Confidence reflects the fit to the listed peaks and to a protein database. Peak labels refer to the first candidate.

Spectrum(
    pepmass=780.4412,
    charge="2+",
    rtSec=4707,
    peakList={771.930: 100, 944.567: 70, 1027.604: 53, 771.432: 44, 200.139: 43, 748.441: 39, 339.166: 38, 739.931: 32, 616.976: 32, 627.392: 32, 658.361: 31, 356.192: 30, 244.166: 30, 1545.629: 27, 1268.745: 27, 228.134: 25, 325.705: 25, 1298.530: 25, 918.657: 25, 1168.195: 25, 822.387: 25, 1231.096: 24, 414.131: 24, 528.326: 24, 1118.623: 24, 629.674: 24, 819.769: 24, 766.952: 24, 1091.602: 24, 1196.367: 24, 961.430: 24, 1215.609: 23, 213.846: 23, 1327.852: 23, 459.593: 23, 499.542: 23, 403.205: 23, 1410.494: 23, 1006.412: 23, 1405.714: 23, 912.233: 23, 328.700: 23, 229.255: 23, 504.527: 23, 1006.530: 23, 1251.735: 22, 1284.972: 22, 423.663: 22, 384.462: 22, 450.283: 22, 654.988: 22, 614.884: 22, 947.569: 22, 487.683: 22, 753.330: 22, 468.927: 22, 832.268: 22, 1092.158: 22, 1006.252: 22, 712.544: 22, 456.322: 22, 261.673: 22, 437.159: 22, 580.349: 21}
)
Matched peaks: 200.14 = a2 | 228.13 = b2 | 244.17 = y2 | 339.17 = b3-NH3 | 356.19 = b3 | 528.33 = y4 | 627.39 = y5 | 658.36 = y11-NH3(2+) | 748.44 = precursor-CH4SO(2+) | 771.43 = precursor-H2O(2+) | 771.93 = precursor-NH3(2+) | 944.57 = y8 | 1027.60 = y9-CH4SO | 1091.60 = y9 | 1268.75 = y11-CH4SO
Ranked matches:
1. QVQIM[Oxidation]GFLVQRPK (0.99)
Error: +1.6 ppm | Intensity explained: 35% | Bonds covered: 7 of 12 | Residues whose order the peaks leave open: Q1-V2, G6-L8, Q10-R11, P12-K13

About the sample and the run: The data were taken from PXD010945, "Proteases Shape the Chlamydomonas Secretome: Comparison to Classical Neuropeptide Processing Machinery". Organism: Chlamydomonas reinhardtii. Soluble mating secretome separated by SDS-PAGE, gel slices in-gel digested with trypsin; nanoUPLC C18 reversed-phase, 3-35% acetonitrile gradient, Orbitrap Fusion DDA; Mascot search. Conditions of this sample: material: soluble secretome of mating gametes; extract: SDS-PAGE gel slice, tryptic digest. Digestion protease: trypsin. The measurements were made on Orbitrap Fusion.